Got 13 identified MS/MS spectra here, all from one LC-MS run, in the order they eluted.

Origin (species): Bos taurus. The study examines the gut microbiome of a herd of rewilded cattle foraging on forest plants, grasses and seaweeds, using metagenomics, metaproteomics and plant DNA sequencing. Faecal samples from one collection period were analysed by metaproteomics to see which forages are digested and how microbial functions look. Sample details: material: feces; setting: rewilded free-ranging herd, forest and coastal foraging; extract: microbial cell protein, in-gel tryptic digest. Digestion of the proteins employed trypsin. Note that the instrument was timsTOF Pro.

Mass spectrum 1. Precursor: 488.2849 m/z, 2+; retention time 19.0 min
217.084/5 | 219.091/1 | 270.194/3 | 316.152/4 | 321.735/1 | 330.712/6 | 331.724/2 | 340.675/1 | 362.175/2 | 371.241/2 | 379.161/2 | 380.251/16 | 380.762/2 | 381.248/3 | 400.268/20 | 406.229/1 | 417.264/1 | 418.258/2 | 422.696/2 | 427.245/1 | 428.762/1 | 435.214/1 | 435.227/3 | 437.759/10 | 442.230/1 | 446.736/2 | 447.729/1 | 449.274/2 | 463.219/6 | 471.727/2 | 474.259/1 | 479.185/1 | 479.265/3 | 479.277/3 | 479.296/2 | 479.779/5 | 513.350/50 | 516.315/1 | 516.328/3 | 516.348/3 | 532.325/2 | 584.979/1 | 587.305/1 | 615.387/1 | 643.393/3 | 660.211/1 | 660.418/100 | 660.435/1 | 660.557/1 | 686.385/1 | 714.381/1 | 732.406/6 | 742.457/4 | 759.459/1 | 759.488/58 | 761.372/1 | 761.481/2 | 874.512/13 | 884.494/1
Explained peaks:
400.27,y3
513.35,y4
660.42,y5
330.71,y5²⁺
759.49,y6
380.25,y6²⁺
874.51,y7
437.76,y7²⁺
217.08,b2
316.15,b3
463.22,b4
732.41,b6
643.39,y5-NH3
742.46,y6-NH3
428.76,y7-H2O²⁺
714.38,b6-H2O
406.23,b7-H2O²⁺
435.23,a4
479.28,prec-H2O²⁺
479.78,prec-NH3²⁺
270.19,int IR
417.26,int FIR
516.33,int VFIR
Best hit: TDVFIRPK
ID confidence: almost certain, 99%
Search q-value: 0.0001
Order not shown by the fragments: P7-K8

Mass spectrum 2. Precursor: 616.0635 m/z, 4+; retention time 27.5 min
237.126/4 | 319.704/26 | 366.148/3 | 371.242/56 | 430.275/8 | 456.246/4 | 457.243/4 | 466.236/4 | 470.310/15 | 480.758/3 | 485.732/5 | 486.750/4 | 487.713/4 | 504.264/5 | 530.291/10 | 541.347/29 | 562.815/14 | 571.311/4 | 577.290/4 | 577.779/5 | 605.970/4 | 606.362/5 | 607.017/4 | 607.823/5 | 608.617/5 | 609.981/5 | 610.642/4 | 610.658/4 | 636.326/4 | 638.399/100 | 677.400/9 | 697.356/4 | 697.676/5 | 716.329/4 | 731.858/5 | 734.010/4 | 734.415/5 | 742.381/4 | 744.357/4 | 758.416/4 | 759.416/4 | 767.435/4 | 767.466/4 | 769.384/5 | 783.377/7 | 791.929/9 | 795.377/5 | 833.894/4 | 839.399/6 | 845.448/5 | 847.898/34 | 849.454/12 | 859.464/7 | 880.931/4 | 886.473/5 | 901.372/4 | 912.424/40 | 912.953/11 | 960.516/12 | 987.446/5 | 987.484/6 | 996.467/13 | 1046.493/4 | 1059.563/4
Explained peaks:
371.24,y3
470.31,y4
541.35,y5
638.40,y6
319.70,y6²⁺
767.44,y7
744.36,b6
485.73,b8²⁺
783.38,b14²⁺
847.90,b15²⁺
912.42,b16²⁺
608.62,b16³⁺
996.47,b18²⁺
697.68,b19³⁺
839.40,b15-NH3²⁺
Best hit: LKEPM[+15.9949]EPEPKPEGSEEPAVPVR
ID confidence: highly likely, 90%
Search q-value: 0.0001
Order not shown by the fragments: L1-E6, P7-E8, P9-S14, P20-R22

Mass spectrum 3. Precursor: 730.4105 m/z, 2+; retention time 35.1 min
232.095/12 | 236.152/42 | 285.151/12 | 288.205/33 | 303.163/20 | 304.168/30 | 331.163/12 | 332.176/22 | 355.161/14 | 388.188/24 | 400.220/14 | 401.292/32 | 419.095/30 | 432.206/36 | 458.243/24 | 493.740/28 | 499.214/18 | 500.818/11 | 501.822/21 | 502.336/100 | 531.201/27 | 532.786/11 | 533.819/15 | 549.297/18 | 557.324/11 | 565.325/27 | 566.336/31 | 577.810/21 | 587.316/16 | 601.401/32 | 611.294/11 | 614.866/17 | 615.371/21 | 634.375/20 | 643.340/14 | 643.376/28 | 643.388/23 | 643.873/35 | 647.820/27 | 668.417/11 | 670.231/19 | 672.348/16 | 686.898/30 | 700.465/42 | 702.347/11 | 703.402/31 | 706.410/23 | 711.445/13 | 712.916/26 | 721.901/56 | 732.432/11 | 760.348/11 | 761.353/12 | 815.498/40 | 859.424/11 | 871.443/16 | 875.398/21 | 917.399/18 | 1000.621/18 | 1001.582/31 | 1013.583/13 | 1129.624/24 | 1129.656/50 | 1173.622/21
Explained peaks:
288.21,y2
401.29,y3
502.34,y4
601.40,y5
700.47,y6
815.50,y7
1000.62,y9
500.82,y9²⁺
1129.66,y10
565.33,y10²⁺
614.87,y11²⁺
643.38,y12²⁺
686.90,y13²⁺
232.10,b3
331.16,b4
760.35,b8
859.42,b9
634.38,y12-H2O²⁺
499.21,b6-H2O
577.81,b12-H2O²⁺
721.90,prec-NH3²⁺
400.22,int GKDV
615.37,y11²⁺ M+1
643.87,y12²⁺ M+1
Best hit: SSGVEGKDVVTLIR
ID confidence: almost certain, 99%
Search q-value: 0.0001
Order not shown by the fragments: G6-K7, I13-R14

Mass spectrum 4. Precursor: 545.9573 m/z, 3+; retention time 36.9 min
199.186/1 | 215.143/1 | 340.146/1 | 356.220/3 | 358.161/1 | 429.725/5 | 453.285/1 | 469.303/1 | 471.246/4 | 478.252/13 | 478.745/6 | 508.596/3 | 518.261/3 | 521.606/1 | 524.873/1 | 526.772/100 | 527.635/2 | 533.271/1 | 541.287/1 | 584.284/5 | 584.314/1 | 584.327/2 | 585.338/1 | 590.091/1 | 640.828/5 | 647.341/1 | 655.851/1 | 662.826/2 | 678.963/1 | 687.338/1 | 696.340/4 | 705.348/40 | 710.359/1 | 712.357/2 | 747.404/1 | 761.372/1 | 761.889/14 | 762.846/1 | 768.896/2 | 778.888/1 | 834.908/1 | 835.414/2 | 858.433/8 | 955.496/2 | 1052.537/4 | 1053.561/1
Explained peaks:
518.26,y4
761.37,y6
858.43,y7
429.73,y7²⁺
955.50,y8
478.25,y8²⁺
1052.54,y9
526.77,y9²⁺
584.28,y10²⁺
640.83,y11²⁺
705.35,y12²⁺
761.89,y13²⁺
356.22,b3
469.30,b4
584.33,b5
696.34,y12-H2O²⁺
358.16,int ELD
471.25,int LELD
Best hit: LLELDPPPKDVEDR
ID confidence: almost certain, 99%
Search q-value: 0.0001
Order not shown by the fragments: K9-D10, V11-R14

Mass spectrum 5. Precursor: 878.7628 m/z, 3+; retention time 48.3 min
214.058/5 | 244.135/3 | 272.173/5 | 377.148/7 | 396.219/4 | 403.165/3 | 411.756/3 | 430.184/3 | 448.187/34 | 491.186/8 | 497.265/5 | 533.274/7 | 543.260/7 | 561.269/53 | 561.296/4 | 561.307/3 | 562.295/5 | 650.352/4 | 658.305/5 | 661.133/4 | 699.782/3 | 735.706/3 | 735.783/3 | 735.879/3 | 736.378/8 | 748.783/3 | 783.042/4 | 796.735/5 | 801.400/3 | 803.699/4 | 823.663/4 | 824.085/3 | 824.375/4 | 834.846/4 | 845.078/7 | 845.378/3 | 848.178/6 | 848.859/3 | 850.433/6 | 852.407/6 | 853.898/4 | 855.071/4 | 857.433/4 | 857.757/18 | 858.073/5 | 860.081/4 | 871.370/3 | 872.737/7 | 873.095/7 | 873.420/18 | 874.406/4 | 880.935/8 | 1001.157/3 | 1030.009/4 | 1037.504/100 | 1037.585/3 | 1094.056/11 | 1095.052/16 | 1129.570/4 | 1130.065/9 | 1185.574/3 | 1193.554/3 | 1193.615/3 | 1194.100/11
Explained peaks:
272.17,y2
650.35,y11²⁺
735.88,y13²⁺
850.43,y15²⁺
1037.50,y18²⁺
1094.06,y19²⁺
1129.57,y20²⁺
1193.62,y21²⁺
845.08,y22³⁺
377.15,b3
448.19,b4
561.27,b5
543.26,b5-H2O
533.27,a5
857.43,prec-CH4SO³⁺
873.10,prec-NH3³⁺
1130.07,y20²⁺ M+1
Best hit: TM[+15.9949]QALPYNTQGNSNNYLHLSVPR
ID confidence: highly likely, 90%
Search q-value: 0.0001
Order not shown by the fragments: P6-N8, T9-Q10, G11-N12, S13-V21, P22-R23

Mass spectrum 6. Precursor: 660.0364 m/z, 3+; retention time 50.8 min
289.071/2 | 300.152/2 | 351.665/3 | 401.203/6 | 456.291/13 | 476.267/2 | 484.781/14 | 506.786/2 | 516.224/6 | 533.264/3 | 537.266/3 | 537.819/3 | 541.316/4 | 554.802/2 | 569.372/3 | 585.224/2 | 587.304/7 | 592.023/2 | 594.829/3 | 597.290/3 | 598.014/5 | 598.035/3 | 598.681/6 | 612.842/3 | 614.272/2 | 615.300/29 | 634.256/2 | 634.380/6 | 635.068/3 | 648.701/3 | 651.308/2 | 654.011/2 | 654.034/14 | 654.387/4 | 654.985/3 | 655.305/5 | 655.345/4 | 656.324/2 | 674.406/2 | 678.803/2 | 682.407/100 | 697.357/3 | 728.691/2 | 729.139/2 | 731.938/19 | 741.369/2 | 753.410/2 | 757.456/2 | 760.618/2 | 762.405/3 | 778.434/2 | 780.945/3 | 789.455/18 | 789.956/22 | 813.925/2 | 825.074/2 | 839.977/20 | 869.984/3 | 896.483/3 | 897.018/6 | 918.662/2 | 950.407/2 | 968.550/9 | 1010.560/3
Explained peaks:
456.29,y4
569.37,y5
757.46,y7
968.55,y9
484.78,y9²⁺
541.32,y10²⁺
682.41,y13²⁺
731.94,y14²⁺
789.46,y15²⁺
839.98,y16²⁺
598.01,y17³⁺
300.15,b3
401.20,b4
516.22,b5
615.30,b6
1010.56,b10
476.27,y9-NH3²⁺
780.95,y15-NH3²⁺
597.29,b6-H2O
587.30,a6
654.03,prec-H2O³⁺
789.96,y15²⁺ M+1
Best hit: GELTDVPGKIPNSTIPALR
ID confidence: almost certain, 99%
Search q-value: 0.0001
Order not shown by the fragments: G1-E2, P7-K9, P11-N12, S13-T14, P16-R19

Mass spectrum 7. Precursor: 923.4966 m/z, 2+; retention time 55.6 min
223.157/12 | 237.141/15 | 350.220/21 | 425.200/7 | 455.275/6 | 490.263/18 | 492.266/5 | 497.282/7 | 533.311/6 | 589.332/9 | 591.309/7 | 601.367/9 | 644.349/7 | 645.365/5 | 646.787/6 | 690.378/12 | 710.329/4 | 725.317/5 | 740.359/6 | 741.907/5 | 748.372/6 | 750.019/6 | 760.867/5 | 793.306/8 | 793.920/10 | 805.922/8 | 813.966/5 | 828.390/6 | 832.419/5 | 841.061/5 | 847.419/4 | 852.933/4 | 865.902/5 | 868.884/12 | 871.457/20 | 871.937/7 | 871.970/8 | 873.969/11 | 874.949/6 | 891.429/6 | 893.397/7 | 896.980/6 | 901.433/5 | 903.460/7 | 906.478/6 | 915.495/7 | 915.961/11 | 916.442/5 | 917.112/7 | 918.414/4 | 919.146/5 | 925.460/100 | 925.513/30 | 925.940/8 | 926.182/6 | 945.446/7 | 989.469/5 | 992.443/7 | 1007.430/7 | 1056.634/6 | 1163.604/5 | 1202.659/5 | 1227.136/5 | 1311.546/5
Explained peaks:
490.26,y4
589.33,y5
690.38,y6
1202.66,y11
873.97,y15²⁺
350.22,b3
497.28,b4
644.35,b5
Best hit: VHIFFQDGLVTVTQNK
ID confidence: highly likely, 90%
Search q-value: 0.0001
Order not shown by the fragments: H2-I3, Q6-V10, T13-K16

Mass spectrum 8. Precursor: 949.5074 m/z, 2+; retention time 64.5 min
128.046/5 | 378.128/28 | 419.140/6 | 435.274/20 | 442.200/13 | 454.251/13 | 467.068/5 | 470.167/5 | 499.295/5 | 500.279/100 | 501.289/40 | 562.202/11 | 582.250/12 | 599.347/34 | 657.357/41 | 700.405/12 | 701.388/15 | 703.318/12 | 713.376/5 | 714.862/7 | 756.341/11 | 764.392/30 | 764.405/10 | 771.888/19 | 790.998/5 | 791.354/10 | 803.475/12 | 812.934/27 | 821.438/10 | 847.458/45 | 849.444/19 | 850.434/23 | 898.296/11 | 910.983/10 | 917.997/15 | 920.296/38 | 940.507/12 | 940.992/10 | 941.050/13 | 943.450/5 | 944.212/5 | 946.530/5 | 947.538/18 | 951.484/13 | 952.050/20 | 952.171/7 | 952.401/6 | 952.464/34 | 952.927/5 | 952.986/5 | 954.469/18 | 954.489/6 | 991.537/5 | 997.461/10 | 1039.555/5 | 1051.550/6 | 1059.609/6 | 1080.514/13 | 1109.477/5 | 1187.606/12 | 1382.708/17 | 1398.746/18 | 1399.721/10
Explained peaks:
500.28,y4
599.35,y5
700.41,y6
847.46,y7
946.53,y8
1059.61,y9
764.39,y13²⁺
849.44,y15²⁺
952.46,b9
1051.55,b10
1398.75,b13
940.51,prec-H2O²⁺
940.99,prec-NH3²⁺
Best hit: SLGLTDDHIVFTVPIDR
ID confidence: almost certain, 99%
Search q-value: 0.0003
Order not shown by the fragments: S1-L2, G3-L4, T5-H8, P14-R17

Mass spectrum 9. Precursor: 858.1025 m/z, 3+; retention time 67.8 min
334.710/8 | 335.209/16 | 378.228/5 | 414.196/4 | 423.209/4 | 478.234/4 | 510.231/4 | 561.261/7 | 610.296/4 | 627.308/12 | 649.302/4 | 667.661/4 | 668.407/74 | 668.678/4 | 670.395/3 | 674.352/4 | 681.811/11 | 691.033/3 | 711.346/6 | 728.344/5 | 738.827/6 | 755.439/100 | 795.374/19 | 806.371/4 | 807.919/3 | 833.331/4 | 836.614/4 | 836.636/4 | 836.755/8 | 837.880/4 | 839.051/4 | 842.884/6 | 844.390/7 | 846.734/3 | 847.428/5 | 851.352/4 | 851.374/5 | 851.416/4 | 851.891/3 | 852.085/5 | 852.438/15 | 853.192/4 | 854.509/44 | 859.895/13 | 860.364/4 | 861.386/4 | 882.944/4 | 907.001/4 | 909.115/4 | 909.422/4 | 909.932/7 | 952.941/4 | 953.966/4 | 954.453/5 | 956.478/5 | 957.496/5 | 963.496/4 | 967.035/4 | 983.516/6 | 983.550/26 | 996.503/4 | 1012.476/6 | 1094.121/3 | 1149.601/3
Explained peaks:
668.41,y6
334.71,y6²⁺
755.44,y7
378.23,y7²⁺
854.51,y8
983.55,y9
627.31,b7
956.48,b10
510.23,b6-H2O
852.09,prec-H2O³⁺
414.20,int GNLE
Best hit: GPQTGSVTDLDSFGNLEVSPPVTVR
ID confidence: highly likely, 90%
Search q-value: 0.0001
Order not shown by the fragments: G1-V7, T8-L10, D11-L16, P20-R25

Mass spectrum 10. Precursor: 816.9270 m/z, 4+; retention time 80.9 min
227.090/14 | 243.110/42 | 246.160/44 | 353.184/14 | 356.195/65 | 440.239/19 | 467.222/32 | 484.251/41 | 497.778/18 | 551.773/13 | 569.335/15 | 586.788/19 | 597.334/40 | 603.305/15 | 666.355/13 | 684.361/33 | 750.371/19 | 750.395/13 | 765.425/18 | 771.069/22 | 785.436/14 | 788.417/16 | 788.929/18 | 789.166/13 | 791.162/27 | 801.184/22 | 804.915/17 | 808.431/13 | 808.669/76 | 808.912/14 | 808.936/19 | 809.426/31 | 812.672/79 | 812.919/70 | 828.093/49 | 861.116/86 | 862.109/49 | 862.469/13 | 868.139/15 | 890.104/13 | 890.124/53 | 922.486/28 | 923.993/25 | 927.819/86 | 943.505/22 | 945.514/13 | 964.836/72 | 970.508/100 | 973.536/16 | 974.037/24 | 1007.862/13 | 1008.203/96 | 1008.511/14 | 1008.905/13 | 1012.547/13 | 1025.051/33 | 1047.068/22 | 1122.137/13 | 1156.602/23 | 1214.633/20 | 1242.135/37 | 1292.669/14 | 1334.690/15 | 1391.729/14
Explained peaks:
246.16,y2
603.31,y5
750.37,y6
923.99,y15²⁺
973.54,y16²⁺
1047.07,y17²⁺
771.07,y19³⁺
828.09,y21³⁺
861.12,y22³⁺
1334.69,y23²⁺
890.12,y23³⁺
927.82,y24³⁺
970.51,y25³⁺
1008.20,y26³⁺
788.42,y27⁴⁺
243.11,b2
356.20,b3
484.25,b4
597.33,b5
684.36,b6
467.22,b4-NH3
666.36,b6-H2O
765.43,b7-H2O
1008.51,b10-NH3
812.67,prec-NH3⁴⁺
812.92,prec-NH3⁴⁺ M+1
974.04,y16²⁺ M+1
Best hit: NQLQLSVGNAM[+15.9949]FVQEELKLLDKFIEDAR
ID confidence: highly likely, 90%
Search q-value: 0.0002
Order not shown by the fragments: G8-N9, A10-M11, Q14-K22, I24-D26, A27-R28

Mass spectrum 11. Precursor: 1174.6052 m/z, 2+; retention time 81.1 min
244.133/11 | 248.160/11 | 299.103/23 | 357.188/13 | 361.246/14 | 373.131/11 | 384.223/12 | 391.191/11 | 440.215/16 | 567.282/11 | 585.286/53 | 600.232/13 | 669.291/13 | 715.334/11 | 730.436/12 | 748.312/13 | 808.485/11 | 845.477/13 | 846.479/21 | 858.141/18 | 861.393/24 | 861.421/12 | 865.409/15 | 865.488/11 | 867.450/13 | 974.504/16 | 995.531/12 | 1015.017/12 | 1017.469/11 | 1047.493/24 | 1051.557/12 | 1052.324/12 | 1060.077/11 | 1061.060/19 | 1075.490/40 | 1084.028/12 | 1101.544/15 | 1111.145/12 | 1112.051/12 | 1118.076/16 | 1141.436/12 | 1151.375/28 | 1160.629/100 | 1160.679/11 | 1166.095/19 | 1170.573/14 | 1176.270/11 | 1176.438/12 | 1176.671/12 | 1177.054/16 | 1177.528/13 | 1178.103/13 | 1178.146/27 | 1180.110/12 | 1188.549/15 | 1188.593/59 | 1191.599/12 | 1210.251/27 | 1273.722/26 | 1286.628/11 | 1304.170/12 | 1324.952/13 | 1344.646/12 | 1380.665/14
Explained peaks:
248.16,y2
361.25,y3
730.44,y7
845.48,y8
1160.63,y11
1273.72,y12
1118.08,y20²⁺
585.29,b5
861.39,b7
1075.49,b9
1188.59,b10
1051.56,y19-H2O²⁺
567.28,b5-H2O
1170.57,b10-H2O
1047.49,a9
1166.10,prec-NH3²⁺
Best hit: LDQEVEFDVLPAFDALGQLTK
ID confidence: highly likely, 90%
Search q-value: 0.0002
Order not shown by the fragments: D2-V5, E6-F7, D8-V9, P11-F13, A15-Q18, T20-K21

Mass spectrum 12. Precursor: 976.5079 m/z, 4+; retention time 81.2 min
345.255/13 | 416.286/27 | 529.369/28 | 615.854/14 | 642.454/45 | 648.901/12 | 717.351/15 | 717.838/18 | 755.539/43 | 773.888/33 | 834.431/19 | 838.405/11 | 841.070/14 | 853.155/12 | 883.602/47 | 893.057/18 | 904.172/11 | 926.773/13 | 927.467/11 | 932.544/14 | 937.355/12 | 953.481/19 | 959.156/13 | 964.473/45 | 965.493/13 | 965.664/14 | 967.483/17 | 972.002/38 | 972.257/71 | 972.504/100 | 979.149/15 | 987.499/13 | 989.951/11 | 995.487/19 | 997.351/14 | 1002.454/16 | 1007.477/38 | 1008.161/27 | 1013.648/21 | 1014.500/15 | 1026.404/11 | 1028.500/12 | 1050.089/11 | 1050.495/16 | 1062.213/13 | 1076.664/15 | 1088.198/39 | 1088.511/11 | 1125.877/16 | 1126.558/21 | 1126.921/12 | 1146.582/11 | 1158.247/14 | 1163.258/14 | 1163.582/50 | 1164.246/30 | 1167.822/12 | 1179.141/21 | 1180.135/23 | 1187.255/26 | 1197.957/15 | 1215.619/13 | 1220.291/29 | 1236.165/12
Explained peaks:
345.26,y3
416.29,y4
529.37,y5
642.45,y6
755.54,y7
883.60,y8
648.90,y12²⁺
1050.09,y19²⁺
1179.14,y21²⁺
1014.50,b8
717.35,b12²⁺
773.89,b13²⁺
838.41,b14²⁺
926.77,b24³⁺
964.47,b25³⁺
1007.48,b26³⁺
1163.26,b30³⁺
972.00,prec-H2O⁴⁺
972.26,prec-NH3⁴⁺
972.50,prec-NH3⁴⁺ M+1
1163.58,b30³⁺ M+1
Best hit: VFDKYM[+15.9949]TISGFQIEETIDRETSGNLEQLLLAVVK
ID confidence: highly likely, 90%
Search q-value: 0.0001
Order not shown by the fragments: V1-I8, S9-Q12, T16-S22, G23-N24, V32-K34

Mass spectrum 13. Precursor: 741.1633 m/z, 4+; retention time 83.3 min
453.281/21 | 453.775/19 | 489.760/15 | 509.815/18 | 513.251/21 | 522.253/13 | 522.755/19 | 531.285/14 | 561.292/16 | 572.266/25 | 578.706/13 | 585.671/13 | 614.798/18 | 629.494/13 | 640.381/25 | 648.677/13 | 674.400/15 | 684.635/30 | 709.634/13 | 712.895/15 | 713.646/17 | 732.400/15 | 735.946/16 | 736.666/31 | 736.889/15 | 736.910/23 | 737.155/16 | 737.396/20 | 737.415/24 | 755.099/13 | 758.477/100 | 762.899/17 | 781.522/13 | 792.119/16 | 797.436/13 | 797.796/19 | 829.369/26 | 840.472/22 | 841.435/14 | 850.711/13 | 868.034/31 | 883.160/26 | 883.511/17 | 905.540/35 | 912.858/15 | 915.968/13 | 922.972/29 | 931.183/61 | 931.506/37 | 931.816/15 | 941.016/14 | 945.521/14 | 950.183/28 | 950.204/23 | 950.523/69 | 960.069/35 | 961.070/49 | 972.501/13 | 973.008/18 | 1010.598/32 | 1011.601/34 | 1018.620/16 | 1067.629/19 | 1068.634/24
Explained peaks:
758.48,y7
905.54,y8
453.28,y8²⁺
1018.62,y9
509.82,y9²⁺
960.07,y17²⁺
640.38,y17³⁺
1010.60,y18²⁺
840.47,y22³⁺
883.16,y23³⁺
931.18,y25³⁺
950.18,y26³⁺
572.27,b6
829.37,b8
922.97,b17²⁺
972.50,b18²⁺
736.67,prec-H2O⁴⁺
736.91,prec-NH3⁴⁺
737.16,prec-NH3⁴⁺ M+1
950.52,y26³⁺ M+1
973.01,b18²⁺ M+1
Best hit: LGGSQEEQITNAIDKLFVLFGAEILKK
ID confidence: highly likely, 90%
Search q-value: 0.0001
Order not shown by the fragments: G3-S4, E7-Q8, N11-F17, G21-K27